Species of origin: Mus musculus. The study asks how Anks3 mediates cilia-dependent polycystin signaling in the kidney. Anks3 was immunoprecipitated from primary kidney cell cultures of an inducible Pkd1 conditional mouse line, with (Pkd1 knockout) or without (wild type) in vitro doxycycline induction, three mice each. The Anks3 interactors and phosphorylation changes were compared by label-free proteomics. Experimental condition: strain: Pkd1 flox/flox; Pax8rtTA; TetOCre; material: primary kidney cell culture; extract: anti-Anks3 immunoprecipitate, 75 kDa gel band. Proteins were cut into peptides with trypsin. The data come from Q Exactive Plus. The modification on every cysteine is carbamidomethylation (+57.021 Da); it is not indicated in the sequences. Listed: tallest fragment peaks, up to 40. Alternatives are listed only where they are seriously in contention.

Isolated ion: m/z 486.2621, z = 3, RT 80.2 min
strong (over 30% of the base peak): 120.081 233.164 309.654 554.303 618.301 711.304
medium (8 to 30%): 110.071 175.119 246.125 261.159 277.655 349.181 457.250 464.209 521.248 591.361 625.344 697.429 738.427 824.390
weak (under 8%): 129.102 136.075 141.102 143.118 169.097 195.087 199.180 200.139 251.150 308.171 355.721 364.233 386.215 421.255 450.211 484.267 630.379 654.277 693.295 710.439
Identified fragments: 110.071: imm. H, 120.081: imm. F, 141.102: internal PA-CO, 169.097: internal PA, 175.119: y(1), 195.087: internal HG, 199.180: a(2), 251.150: internal LH, 277.655: y(5)-CH4SO++, 308.171: internal LHG, 309.654: y(5)++, 364.233: b(3), 386.215: y(3)-CH4SO, 421.255: b(4), 450.211: y(3), 457.250: y(4)-CH4SO, 521.248: y(4), 554.303: y(5)-CH4SO, 591.361: b(6), 618.301: y(5), 738.427: b(7)
Candidate peptides:
1) ILHGLGFTPAM[Oxidation]QR (prob. 99%)
Modified residues: oxidation on M11 | Monoisotopic mass: 1455.7657 Da | Precursor error: -0.8 ppm | Explained intensity: 59% | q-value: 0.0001 | Source protein: ATP-binding cassette sub-family F member 2 (Abcf2, Q99LE6) | Protein positions: 216-228 | Protein's organism: Mus musculus | Measured neutral mass: 1455.764 Da | Order taken from the database: I1-H3, L5-G6, M11-Q12